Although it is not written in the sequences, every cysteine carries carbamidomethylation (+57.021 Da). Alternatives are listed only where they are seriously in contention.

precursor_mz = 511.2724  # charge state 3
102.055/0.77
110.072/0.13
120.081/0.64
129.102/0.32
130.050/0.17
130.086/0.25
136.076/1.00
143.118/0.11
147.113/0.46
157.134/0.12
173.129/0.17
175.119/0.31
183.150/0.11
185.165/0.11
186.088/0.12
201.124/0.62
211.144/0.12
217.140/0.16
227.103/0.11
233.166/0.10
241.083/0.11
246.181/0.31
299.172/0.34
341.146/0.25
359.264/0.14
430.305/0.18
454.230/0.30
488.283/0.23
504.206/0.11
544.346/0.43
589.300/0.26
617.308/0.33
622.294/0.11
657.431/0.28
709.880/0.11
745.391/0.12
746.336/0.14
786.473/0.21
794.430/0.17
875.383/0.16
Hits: {"LPENYEELNALVK": 0.99}
Theoretical neutral mass: 1530.7930 Da
Backbone bonds with an ion: 9 of 12
Species: Mus musculus
Fragment annotation: 102.055 (immonium E), 129.102 (y1-18), 130.086 (y1-17), 136.076 (immonium Y), 147.113 (y1), 183.150 (a2), 186.088 (int. NA), 211.144 (b2), 227.103 (int. PE), 246.181 (y2), 299.172 (int. LNA), 341.146 (int. PEN), 359.264 (y3), 430.305 (y4), 454.230 (b4), 504.206 (int. PENY), 544.346 (y5), 657.431 (y6), 746.336 (b6), 786.473 (y7), 875.383 (b7)

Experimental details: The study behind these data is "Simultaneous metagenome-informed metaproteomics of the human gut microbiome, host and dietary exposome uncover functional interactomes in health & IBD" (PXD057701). Species in the dataset: Homo sapiens and Mus musculus. The digest was prepared with trypsin. Fragmentation: HCD.